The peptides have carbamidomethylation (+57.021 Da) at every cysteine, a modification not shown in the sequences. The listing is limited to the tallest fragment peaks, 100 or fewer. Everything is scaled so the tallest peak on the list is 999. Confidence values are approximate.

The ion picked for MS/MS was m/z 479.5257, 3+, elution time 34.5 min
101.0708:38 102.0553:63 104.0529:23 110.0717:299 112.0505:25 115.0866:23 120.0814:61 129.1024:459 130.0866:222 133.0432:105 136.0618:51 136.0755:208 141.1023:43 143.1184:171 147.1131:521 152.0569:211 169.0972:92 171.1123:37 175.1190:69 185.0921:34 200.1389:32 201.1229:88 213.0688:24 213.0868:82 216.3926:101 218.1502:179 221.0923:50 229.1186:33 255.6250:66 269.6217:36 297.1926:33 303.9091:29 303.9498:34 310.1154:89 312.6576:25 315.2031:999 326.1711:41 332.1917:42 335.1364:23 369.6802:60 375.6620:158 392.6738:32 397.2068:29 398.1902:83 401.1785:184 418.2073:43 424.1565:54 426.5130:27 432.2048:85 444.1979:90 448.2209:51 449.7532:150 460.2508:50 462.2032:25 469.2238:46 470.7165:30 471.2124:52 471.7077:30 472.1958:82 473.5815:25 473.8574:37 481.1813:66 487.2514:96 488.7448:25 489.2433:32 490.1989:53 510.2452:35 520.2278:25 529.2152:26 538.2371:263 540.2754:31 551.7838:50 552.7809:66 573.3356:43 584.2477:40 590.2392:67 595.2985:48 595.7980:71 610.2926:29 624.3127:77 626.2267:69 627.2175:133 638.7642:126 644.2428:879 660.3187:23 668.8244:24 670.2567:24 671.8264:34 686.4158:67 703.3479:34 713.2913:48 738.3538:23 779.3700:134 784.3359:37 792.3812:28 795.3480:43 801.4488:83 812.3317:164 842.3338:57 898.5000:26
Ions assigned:
175.1190 y1
469.2238 y3
584.2477 y4
713.2913 y5
842.3338 y6
490.1989 y7++
590.2392 y9++
638.7642 y10++
133.0432 a1
102.0553 Imm-E
104.0529 Imm-M
110.0717 Imm-H
136.0755 Imm-Y
Peptide matches:
* CPAEHEEDMYR, high
Elemental formula: C58H85N17O22S2 | Precursor error: +3.9 ppm | Intensity explained: 13% | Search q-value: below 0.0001 | Source protein: Ubiquitin thioesterase otulin (Otulin, Q3UCV8) | Residues: 47-57 | Organism: Mus musculus

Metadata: The sample analysed here came from Mus musculus. The sample: genotype: wild type; health: healthy. The protease here was trypsin. Mass spectrometer Q Exactive HF-X, fragmentation HCD.